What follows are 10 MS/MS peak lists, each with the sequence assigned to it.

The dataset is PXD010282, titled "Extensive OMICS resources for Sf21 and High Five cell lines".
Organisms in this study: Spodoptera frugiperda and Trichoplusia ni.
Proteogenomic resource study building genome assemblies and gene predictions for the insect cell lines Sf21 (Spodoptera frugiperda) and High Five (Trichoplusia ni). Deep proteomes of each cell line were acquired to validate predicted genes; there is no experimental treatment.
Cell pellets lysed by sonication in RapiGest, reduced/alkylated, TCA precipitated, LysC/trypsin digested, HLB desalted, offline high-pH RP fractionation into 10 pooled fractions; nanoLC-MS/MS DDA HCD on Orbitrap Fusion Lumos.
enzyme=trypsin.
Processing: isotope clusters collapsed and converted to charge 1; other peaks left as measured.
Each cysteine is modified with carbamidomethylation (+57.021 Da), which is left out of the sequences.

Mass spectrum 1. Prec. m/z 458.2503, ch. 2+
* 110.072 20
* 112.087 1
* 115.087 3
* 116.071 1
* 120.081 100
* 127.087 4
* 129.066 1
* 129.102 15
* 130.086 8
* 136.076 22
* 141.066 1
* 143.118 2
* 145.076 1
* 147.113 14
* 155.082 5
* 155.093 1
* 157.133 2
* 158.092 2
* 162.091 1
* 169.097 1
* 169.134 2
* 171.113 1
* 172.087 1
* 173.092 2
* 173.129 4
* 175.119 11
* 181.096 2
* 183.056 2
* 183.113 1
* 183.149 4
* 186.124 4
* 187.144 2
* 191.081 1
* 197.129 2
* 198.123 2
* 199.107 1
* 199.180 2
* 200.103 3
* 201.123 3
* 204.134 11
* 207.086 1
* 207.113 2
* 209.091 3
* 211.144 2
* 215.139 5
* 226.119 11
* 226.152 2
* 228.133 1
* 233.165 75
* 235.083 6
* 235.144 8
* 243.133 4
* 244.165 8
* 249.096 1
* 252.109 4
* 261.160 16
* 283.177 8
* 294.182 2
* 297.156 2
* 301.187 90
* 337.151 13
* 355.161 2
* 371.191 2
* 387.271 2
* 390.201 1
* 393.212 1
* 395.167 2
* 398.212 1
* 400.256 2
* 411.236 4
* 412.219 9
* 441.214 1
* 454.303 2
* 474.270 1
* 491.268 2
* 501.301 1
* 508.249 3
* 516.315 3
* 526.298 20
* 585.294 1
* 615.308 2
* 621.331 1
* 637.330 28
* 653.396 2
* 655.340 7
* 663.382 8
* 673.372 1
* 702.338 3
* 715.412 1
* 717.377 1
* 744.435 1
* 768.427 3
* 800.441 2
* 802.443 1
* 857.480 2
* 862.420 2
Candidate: FIEPQPGK 0.98
Identified fragments:
147.113 y1
204.134 y2
301.187 y3
526.298 y5
655.340 y6
768.427 y7
261.160 b2
390.201 b3
615.308 b5
129.102 y1-H2O
130.086 y1-NH3
186.124 y2-H2O
283.177 y3-H2O
411.236 y4-H2O
412.219 y4-NH3
637.330 y6-H2O
233.165 a2
127.087 internal-PG-CO
155.082 internal-PG
198.123 internal-PQ-CO
215.139 internal-IE-CO
226.119 internal-PQ
243.133 internal-IE
337.151 internal-EPQ-H2O
355.161 internal-EPQ
120.081 imm F

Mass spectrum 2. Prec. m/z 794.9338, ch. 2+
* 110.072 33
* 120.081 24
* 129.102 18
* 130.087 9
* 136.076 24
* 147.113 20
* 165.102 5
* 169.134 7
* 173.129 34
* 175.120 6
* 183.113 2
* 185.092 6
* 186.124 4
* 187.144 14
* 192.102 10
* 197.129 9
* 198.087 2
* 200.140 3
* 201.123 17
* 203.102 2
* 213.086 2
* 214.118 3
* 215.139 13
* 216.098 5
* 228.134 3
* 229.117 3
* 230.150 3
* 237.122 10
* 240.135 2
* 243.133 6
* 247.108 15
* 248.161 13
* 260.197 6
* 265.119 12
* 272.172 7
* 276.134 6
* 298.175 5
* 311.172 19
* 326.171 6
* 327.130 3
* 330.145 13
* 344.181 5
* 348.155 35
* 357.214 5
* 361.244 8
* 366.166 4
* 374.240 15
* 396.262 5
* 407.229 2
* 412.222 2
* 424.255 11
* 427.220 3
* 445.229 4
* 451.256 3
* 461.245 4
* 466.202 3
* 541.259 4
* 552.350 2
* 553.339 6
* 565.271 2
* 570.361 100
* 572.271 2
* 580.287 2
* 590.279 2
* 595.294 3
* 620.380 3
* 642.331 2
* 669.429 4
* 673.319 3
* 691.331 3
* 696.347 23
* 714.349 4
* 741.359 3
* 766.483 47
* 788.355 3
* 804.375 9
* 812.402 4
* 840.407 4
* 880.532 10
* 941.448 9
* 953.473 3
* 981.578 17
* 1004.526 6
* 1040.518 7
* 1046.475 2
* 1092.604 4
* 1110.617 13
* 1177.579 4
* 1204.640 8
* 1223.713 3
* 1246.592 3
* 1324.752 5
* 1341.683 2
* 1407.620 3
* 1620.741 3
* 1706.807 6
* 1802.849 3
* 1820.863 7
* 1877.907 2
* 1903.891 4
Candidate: YTTLETNPVPVNLK 0.99
Identified fragments:
147.113 y1
260.197 y2
374.240 y3
570.361 y5
669.429 y6
766.483 y7
880.532 y8
981.578 y9
1110.617 y10
1324.752 y12
265.119 b2
366.166 b3
129.102 y1-H2O
130.087 y1-NH3
357.214 y3-NH3
553.339 y5-NH3
1092.604 y10-H2O
247.108 b2-H2O
348.155 b3-H2O
461.245 b4-H2O
590.279 b5-H2O
691.331 b6-H2O
237.122 a2
169.134 internal-PV-CO
185.092 internal-TT-H2O
186.124 internal-VN-CO
187.144 internal-TL-CO
197.129 internal-PV
198.087 internal-TN-H2O
200.140 internal-NL-CO
203.102 internal-TT
214.118 internal-VN
215.139 internal-TL
216.098 internal-TN
228.134 internal-NL
243.133 internal-LE
311.172 internal-NPV
326.171 internal-TLE-H2O
344.181 internal-TLE
412.222 internal-TNPV
424.255 internal-PVNL
445.229 internal-TTLE
620.380 internal-PVPVNL
136.076 imm Y

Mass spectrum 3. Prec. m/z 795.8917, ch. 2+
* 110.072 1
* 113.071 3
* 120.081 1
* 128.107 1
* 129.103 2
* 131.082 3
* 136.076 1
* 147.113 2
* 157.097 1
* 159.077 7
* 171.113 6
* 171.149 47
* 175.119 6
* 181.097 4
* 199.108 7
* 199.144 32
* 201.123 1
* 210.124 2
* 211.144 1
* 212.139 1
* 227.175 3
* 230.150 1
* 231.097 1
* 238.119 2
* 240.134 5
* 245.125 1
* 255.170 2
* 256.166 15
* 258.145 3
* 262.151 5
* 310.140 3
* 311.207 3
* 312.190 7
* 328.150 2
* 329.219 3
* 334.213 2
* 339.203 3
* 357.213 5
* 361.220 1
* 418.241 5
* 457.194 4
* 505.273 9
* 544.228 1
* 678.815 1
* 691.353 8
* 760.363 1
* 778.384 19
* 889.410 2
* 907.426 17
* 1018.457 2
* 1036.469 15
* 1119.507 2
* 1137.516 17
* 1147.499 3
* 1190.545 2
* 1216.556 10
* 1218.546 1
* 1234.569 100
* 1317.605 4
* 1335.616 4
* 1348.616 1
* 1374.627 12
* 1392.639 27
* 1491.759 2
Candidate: VVGTPTEESWSGVSR 0.99
Identified fragments:
175.119 y1
262.151 y2
361.220 y3
418.241 y4
505.273 y5
691.353 y6
778.384 y7
907.426 y8
1036.469 y9
1137.516 y10
1234.569 y11
1335.616 y12
1392.639 y13
199.144 b2
256.166 b3
357.213 b4
245.125 y2-NH3
889.410 y8-H2O
1018.457 y9-H2O
1119.507 y10-H2O
1216.556 y11-H2O
1317.605 y12-H2O
1374.627 y13-H2O
339.203 b4-H2O
171.149 a2
329.219 a4
129.103 internal-VG-CO
131.082 internal-GT-CO
157.097 internal-VG
159.077 internal-GT
171.113 internal-TP-CO
181.097 internal-TP-H2O
199.108 internal-TP
231.097 internal-TE
240.134 internal-VGT-H2O
258.145 internal-VGT
310.140 internal-PTE-H2O
328.150 internal-PTE
457.194 internal-PTEE
544.228 internal-PTEES

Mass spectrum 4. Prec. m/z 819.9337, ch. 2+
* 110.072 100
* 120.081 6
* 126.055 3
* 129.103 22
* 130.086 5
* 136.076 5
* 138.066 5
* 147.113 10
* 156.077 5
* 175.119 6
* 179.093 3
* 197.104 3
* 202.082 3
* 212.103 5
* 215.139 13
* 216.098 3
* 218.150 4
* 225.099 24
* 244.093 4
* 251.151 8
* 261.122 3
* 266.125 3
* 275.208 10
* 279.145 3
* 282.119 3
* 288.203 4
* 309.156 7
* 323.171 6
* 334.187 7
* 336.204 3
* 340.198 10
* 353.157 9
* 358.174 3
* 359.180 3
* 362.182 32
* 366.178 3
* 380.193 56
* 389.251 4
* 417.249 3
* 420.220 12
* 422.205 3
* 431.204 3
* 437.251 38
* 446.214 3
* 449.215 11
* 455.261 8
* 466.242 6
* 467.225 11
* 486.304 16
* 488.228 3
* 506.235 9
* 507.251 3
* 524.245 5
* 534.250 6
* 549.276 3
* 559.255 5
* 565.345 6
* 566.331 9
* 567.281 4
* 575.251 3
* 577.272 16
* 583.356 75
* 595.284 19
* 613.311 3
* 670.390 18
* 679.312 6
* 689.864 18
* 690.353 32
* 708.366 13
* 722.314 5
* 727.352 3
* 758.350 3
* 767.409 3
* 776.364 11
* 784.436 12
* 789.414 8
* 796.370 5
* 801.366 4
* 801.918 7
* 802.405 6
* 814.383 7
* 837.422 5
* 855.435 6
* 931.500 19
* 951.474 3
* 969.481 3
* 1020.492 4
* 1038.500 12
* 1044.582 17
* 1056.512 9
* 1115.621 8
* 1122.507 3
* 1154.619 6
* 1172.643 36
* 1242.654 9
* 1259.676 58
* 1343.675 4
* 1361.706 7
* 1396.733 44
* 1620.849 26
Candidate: ELHSGALFNSPPNKK 0.99
Identified fragments:
147.113 y1
275.208 y2
389.251 y3
486.304 y4
583.356 y5
670.390 y6
784.436 y7
931.500 y8
1044.582 y9
1115.621 y10
1172.643 y11
1259.676 y12
1396.733 y13
380.193 b3
467.225 b4
524.245 b5
595.284 b6
708.366 b7
855.435 b8
969.481 b9
1056.512 b10
129.103 y1-H2O
130.086 y1-NH3
566.331 y5-NH3
767.409 y7-NH3
1242.654 y12-NH3
689.864 y13-H2O 2+
362.182 b3-H2O
449.215 b4-H2O
506.235 b5-H2O
577.272 b6-H2O
690.353 b7-H2O
837.422 b8-H2O
951.474 b9-H2O
1038.500 b10-H2O
215.139 a2
197.104 internal-HS-CO
202.082 internal-NS
212.103 internal-PN
216.098 internal-SGA
225.099 internal-HS
251.151 internal-LH
282.119 internal-HSG
309.156 internal-PPN
340.198 internal-PNK
353.157 internal-HSGA
437.251 internal-PPNK
110.072 imm H
120.081 imm F

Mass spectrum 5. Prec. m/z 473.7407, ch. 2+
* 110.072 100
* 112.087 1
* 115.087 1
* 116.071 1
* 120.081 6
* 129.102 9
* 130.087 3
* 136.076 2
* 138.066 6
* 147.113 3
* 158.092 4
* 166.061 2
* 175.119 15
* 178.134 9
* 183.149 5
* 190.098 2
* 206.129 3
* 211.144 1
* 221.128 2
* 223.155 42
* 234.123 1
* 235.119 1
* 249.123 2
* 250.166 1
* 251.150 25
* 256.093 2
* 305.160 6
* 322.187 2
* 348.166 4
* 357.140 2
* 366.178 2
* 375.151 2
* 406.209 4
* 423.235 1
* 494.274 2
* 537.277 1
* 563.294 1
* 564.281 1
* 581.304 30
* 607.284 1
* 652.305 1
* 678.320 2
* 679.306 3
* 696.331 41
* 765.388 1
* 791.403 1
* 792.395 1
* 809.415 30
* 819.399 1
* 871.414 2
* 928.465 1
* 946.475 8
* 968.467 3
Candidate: HLDSATFR 0.99
Identified fragments:
175.119 y1
322.187 y2
423.235 y3
494.274 y4
581.304 y5
696.331 y6
809.415 y7
251.150 b2
366.178 b3
158.092 y1-NH3
305.160 y2-NH3
406.209 y3-NH3
563.294 y5-H2O
564.281 y5-NH3
678.320 y6-H2O
679.306 y6-NH3
791.403 y7-H2O
792.395 y7-NH3
348.166 b3-H2O
607.284 b6-H2O
223.155 a2
946.475 precursor
221.128 internal-TF-CO
249.123 internal-TF
375.151 internal-DSAT
110.072 imm H
112.087 imm R-NH3
120.081 imm F

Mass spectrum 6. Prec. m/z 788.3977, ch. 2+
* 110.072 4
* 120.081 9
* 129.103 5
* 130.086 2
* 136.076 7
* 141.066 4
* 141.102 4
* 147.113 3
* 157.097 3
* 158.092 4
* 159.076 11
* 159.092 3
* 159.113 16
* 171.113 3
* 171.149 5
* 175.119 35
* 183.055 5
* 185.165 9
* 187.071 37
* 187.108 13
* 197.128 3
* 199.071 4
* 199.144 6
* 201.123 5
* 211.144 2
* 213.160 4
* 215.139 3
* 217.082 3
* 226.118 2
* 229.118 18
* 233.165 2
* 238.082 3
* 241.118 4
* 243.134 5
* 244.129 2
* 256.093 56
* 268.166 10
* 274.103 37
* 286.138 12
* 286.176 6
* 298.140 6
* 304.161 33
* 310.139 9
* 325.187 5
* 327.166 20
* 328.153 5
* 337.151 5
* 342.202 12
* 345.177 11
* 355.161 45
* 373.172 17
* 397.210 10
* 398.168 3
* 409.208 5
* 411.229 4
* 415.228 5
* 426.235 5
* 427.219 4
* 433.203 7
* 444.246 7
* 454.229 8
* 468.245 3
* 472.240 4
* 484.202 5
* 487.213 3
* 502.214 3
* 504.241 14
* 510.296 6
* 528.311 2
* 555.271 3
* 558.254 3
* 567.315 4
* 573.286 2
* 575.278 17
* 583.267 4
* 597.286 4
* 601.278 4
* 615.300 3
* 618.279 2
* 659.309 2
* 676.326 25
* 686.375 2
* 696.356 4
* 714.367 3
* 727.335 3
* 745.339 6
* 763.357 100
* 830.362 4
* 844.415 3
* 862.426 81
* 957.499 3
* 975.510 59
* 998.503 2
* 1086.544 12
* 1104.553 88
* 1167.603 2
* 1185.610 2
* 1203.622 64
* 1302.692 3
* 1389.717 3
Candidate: GESVVELVSTAAEER 0.99
Identified fragments:
175.119 y1
304.161 y2
433.203 y3
504.241 y4
575.278 y5
676.326 y6
763.357 y7
862.426 y8
975.510 y9
1104.553 y10
1203.622 y11
1302.692 y12
1389.717 y13
187.071 b2
274.103 b3
373.172 b4
472.240 b5
601.278 b6
714.367 b7
158.092 y1-NH3
487.213 y4-NH3
558.254 y5-NH3
844.415 y8-H2O
957.499 y9-H2O
1086.544 y10-H2O
1185.610 y11-H2O
256.093 b3-H2O
355.161 b4-H2O
454.229 b5-H2O
583.267 b6-H2O
696.356 b7-H2O
159.076 a2
345.177 a4
444.246 a5
573.286 a6
686.375 a7
159.113 internal-SV-CO
171.149 internal-VV-CO
185.165 internal-LV-CO
187.108 internal-SV
199.071 internal-ES-H2O
199.144 internal-VV
201.123 internal-VE-CO
213.160 internal-LV
215.139 internal-EL-CO
217.082 internal-ES
226.118 internal-TAA-H2O
229.118 internal-VE
243.134 internal-EL
244.129 internal-TAA
268.166 internal-SVV-H2O
286.176 internal-SVV
342.202 internal-VEL

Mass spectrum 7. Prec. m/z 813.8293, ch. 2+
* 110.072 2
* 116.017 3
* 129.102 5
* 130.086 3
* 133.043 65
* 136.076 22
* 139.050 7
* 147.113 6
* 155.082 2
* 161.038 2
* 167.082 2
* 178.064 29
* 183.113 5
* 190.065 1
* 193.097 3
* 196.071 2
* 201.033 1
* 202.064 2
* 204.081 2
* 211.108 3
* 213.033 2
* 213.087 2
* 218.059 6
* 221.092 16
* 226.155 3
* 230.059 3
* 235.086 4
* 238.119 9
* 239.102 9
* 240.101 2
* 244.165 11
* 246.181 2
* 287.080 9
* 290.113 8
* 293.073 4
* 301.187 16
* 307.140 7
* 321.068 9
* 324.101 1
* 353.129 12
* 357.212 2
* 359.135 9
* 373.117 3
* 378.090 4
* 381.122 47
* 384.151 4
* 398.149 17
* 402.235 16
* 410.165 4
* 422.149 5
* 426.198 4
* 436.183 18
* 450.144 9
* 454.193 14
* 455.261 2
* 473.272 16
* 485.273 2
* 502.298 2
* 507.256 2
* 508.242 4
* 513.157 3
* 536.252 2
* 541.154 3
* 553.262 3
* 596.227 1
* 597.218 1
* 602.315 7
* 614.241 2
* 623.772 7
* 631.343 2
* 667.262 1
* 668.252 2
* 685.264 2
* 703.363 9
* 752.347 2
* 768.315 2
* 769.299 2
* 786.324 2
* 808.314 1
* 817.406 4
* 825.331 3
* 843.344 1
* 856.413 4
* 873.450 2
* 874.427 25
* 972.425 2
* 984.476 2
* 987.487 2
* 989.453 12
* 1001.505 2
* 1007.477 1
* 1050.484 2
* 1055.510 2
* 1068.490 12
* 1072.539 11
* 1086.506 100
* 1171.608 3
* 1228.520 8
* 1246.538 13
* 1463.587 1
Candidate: YGCCPDGNTEATGPK 0.99
Identified fragments:
147.113 y1
244.165 y2
301.187 y3
402.235 y4
473.272 y5
602.315 y6
703.363 y7
817.406 y8
874.427 y9
989.453 y10
1086.506 y11
1246.538 y12
623.772 y12 2+
1463.587 y14
221.092 b2
381.122 b3
541.154 b4
129.102 y1-H2O
130.086 y1-NH3
226.155 y2-H2O
455.261 y5-H2O
856.413 y9-H2O
972.425 y10-NH3
1068.490 y11-H2O
1228.520 y12-H2O
193.097 a2
353.129 a3
513.157 a4
155.082 internal-GP
190.065 internal-GC-CO
213.087 internal-PD
218.059 internal-GC
293.073 internal-CC-CO
321.068 internal-CC
373.117 internal-CPD
378.090 internal-GCC
384.151 internal-PDGN
614.241 internal-PDGNTE
133.043 imm C(cam)
136.076 imm Y

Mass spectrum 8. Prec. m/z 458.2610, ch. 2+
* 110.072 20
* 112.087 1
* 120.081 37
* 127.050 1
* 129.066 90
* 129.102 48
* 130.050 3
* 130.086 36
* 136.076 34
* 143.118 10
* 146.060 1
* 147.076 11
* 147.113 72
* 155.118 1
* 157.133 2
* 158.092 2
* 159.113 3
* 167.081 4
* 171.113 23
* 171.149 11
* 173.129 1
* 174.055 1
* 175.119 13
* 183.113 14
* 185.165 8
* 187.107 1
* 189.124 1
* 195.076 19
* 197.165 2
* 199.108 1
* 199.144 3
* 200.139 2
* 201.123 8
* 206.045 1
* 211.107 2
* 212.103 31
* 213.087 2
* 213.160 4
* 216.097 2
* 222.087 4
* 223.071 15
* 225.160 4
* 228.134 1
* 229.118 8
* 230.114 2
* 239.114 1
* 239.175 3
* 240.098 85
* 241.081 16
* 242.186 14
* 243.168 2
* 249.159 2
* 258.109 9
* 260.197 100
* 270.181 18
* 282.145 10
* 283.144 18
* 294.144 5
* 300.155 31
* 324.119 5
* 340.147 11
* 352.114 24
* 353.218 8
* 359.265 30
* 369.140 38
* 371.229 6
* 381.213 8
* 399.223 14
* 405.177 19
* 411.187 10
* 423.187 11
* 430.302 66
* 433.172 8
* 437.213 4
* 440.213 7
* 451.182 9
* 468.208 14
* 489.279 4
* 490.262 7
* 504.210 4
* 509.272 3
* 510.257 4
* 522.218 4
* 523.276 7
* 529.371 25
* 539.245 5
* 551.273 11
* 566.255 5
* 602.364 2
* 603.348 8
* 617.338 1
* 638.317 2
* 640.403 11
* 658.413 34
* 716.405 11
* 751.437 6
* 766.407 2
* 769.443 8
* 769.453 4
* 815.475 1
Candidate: EQEVAVLK 0.99
Identified fragments:
147.113 y1
260.197 y2
359.265 y3
430.302 y4
529.371 y5
658.413 y6
258.109 b2
129.102 y1-H2O
130.086 y1-NH3
242.186 y2-H2O
243.168 y2-NH3
640.403 y6-H2O
769.443 y7-NH3
240.098 b2-H2O
241.081 b2-NH3
369.140 b3-H2O
468.208 b4-H2O
539.245 b5-H2O
638.317 b6-H2O
230.114 a2
143.118 internal-VA-CO
171.113 internal-VA
185.165 internal-VL-CO
201.123 internal-EV-CO
211.107 internal-EV-H2O
213.160 internal-VL
229.118 internal-EV
270.181 internal-VAV
282.145 internal-EVA-H2O
300.155 internal-EVA
399.223 internal-EVAV

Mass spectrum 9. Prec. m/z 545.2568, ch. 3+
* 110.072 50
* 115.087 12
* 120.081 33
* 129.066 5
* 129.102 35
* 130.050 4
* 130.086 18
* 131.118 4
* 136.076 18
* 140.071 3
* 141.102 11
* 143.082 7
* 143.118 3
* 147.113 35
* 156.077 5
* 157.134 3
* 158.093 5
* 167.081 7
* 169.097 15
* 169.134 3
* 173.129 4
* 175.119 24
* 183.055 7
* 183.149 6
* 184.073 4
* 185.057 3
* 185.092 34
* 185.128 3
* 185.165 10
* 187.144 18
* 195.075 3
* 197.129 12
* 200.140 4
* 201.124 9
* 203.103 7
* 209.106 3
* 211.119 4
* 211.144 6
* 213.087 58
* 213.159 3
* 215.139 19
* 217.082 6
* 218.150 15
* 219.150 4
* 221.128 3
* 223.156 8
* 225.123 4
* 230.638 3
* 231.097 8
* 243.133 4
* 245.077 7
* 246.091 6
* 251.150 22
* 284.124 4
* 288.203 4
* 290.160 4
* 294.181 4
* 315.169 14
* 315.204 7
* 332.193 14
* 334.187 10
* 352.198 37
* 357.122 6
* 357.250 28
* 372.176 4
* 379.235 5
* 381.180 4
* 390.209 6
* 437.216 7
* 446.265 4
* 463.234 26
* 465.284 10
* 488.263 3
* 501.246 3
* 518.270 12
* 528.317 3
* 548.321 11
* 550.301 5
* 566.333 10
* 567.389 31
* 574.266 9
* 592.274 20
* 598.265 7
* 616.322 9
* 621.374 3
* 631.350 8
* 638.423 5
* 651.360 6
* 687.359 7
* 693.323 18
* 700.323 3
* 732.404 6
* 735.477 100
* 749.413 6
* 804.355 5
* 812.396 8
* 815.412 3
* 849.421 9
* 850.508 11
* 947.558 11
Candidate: TLHLTMDETEMNAK 0.99
Identified fragments:
147.113 y1
218.150 y2
332.193 y3
463.234 y4
592.274 y5
693.323 y6
215.139 b2
352.198 b3
465.284 b4
566.333 b5
812.396 b7
129.102 y1-H2O
130.086 y1-NH3
200.140 y2-H2O
201.124 y2-NH3
315.169 y3-NH3
574.266 y5-H2O
804.355 y7-H2O
197.129 b2-H2O
334.187 b3-H2O
548.321 b5-H2O
187.144 a2
110.072 imm H

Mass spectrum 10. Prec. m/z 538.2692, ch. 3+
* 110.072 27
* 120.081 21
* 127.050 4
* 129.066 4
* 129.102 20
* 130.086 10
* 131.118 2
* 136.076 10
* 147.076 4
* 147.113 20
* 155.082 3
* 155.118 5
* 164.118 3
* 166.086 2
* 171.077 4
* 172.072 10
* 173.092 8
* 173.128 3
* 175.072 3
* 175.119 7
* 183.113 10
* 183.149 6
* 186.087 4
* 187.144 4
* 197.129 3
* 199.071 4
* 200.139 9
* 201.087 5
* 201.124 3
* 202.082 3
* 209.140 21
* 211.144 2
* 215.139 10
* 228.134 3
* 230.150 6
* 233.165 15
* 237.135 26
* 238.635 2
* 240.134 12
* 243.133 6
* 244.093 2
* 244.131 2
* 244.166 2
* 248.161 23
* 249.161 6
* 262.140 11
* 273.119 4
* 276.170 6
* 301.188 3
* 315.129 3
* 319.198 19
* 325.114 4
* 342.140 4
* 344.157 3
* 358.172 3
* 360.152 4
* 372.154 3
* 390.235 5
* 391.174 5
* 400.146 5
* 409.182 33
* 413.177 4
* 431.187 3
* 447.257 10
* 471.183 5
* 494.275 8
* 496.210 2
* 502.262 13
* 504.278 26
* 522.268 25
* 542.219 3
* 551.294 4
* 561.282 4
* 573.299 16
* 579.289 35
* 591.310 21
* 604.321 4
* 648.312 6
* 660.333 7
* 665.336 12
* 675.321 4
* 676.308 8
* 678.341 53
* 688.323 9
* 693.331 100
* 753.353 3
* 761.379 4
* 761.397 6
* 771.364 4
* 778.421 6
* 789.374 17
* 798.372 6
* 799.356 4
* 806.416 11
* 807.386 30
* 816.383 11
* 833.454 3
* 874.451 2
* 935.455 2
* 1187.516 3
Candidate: HVGDLGNIESSGGAATK 0.99
Identified fragments:
147.113 y1
248.161 y2
319.198 y3
390.235 y4
447.257 y5
504.278 y6
591.310 y7
678.341 y8
807.386 y9
237.135 b2
409.182 b4
522.268 b5
579.289 b6
693.331 b7
806.416 b8
935.455 b9
129.102 y1-H2O
130.086 y1-NH3
230.150 y2-H2O
301.188 y3-H2O
244.131 y6-NH3 2+
573.299 y7-H2O
391.174 b4-H2O
561.282 b6-H2O
675.321 b7-H2O
676.308 b7-NH3
209.140 a2
494.275 a5
551.294 a6
665.336 a7
778.421 a8
129.066 internal-GA
147.076 internal-SS-CO
155.082 internal-AT-H2O
172.072 internal-GN
173.092 internal-AT
175.072 internal-SS
186.087 internal-GGA
200.139 internal-NI-CO
202.082 internal-SGG
215.139 internal-IE-CO
228.134 internal-NI
243.133 internal-IE
273.119 internal-SGGA
110.072 imm H